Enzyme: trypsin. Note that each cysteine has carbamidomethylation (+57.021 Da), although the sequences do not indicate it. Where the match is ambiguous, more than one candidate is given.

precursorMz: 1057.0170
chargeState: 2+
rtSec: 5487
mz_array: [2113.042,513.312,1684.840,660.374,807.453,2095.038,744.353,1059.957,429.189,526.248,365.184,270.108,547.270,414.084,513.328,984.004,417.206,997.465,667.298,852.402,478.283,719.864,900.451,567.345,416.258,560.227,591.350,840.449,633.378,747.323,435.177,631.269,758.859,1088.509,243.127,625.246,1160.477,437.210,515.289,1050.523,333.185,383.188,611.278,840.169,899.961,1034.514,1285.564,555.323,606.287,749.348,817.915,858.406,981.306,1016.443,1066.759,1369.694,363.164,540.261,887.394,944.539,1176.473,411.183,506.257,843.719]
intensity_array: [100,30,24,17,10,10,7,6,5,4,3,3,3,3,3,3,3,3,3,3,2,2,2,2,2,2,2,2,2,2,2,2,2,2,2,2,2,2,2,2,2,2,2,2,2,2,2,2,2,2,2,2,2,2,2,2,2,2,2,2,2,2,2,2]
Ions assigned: y3 416.258 | y4 513.312 | y5 660.374 | y6 807.453 | y11 1369.694 | y14 1684.840 | b5 526.248 | b7 744.353 | b8 858.406 | y17-NH3 2+ 984.004 | b4-H2O 411.183 | b11-NH3 1176.473 | precursor 2113.042
Proposed peptide: EGELPFANGDYLFFPQIR
Match confidence: 90%
Monoisotopic mass: 2112.0316 Da | Intensity explained: 62% | Cleavages seen: 8 of 17 | Measured neutral mass: 2112.019 Da